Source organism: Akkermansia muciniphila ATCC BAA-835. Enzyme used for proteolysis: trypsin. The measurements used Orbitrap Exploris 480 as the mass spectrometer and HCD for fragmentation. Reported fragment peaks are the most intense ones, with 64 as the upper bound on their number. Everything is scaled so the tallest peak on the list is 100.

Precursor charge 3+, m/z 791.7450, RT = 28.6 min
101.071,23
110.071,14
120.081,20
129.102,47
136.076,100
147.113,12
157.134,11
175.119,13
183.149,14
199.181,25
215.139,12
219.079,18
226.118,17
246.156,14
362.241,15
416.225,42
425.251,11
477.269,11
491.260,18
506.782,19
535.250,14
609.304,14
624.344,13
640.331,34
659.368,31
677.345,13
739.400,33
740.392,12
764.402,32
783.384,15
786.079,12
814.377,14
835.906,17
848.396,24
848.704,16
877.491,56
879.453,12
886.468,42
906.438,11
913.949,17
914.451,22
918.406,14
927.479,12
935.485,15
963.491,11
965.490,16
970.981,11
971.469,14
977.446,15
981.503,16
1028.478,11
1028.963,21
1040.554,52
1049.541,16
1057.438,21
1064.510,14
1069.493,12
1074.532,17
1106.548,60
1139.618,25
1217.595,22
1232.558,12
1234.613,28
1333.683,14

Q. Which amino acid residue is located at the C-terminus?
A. Lysine [K].

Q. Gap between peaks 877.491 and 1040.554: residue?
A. Observed difference: 163.063. Matching residue: tyrosine (Y). Residue mass: 163.063.

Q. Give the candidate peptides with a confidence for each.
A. IIGQHTNLYVQGYFVYDSKK (99%)

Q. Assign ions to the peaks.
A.
147.113 y1
362.241 y3
477.269 y4
640.331 y5
739.400 y6
886.468 y7
1049.541 y8
1106.548 y9
1234.613 y10
1333.683 y11
764.402 b7
877.491 b8
1040.554 b9
1139.618 b10
129.102 y1-H2O
1217.595 y10-NH3
199.181 a2
786.079 p-NH3(3+)
101.071 imm Q
110.071 imm H
120.081 imm F
136.076 imm Y

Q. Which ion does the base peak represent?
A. That peak, m/z 136.076, is imm Y: the immonium ion of tyrosine.

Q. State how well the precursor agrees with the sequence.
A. m/z (calc) = 791.7461; error = -1.4 ppm.

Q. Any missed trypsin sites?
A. The peptide has 1, after K19.